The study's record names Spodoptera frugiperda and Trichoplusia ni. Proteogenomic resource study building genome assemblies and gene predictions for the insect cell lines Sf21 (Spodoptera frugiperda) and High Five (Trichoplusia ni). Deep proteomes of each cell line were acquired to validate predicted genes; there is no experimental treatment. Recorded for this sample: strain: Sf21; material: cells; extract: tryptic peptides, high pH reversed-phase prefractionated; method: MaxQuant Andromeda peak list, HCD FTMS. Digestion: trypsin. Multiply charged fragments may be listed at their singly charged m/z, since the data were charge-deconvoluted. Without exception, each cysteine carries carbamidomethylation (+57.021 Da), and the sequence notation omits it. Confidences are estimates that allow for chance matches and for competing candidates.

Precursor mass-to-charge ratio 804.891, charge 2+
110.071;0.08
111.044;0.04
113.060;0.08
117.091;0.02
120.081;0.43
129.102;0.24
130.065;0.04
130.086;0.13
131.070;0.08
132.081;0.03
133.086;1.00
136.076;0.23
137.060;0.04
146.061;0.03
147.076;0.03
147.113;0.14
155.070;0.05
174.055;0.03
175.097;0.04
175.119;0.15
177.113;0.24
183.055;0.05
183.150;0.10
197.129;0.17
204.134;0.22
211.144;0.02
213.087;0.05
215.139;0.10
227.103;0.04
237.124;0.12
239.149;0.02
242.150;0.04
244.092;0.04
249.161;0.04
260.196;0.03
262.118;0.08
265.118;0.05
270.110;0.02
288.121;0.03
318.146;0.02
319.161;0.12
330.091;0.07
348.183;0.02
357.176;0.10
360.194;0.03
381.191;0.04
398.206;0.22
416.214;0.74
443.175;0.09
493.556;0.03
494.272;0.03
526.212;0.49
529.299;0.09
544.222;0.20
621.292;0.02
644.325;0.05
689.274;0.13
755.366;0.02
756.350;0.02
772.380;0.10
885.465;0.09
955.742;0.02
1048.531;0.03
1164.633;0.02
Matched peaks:
416.214	y4
129.102	y1-H2O
136.076	immonium Y
398.206	y4-H2O
204.134	y2
147.113	y1
130.086	y1-NH3
319.161	y3
772.380	y7
357.176	internal IQD
529.299	y5
885.465	y8
644.325	y6
1048.531	y9
270.110	internal PN(+0.98)G
Interpretation: CWITYIQDLPN(+0.98)GK - 0.98
PTMs: deamidation on N11; Chemical formula: C73H109N17O22S; Calculated monoisotopic mass: 1607.7654 Da; Explained intensity: 35%; Bond coverage: 9 of 12; Measured neutral mass: 1607.767 Da; Order not fixed by the main ion series: C1-T4